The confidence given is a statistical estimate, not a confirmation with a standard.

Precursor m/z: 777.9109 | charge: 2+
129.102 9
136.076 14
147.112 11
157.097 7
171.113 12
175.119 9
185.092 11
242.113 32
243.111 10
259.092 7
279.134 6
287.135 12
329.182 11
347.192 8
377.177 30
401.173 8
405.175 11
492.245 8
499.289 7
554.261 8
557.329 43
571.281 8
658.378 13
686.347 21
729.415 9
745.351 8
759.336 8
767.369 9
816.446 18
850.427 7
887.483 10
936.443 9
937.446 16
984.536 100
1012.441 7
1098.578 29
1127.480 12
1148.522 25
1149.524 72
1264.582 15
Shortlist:
* VATGQNPASATPLAEK [high]
Modified residues: none
Chemical formula: C66H111N19O24
Calculated mass: 1553.8049 Da
Bond coverage: 11 of 15
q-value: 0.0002
Residues whose order the peaks leave open: V1-A2, T3-G4, P12-L13, A14-E15
Labelled peaks: 129.102 y(1)-H2O | 147.112 y(1) | 171.113 b(2) | 287.135 internal TGQ | 329.182 b(4) | 347.192 y(3) | 554.261 b(6)-NH3 | 557.329 y(5) | 571.281 b(6) | 658.378 y(6) | 729.415 y(7) | 816.446 y(8) | 887.483 y(9) | 984.536 y(10) | 1098.578 y(11)
Likely co-fragmented peptide: SPGYPDSYPPDTTR, 2+, precursor 776.85. Ions: 175.119 y(1) | 185.092 b(2) | 242.113 b(3) | 405.175 b(4) | 686.347 y(6) | 936.443 y(8) | 1148.522 y(10)

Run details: Biological source: Stylophora pistillata. Sample details: material: whole body tissue; treatment: seawater pCO2 ~480 ppm (control); time: 62 days; medium: seawater at 28 C; method: Q Exactive HF, label-free. The digest was prepared with trypsin. Ions fragmented via HCD.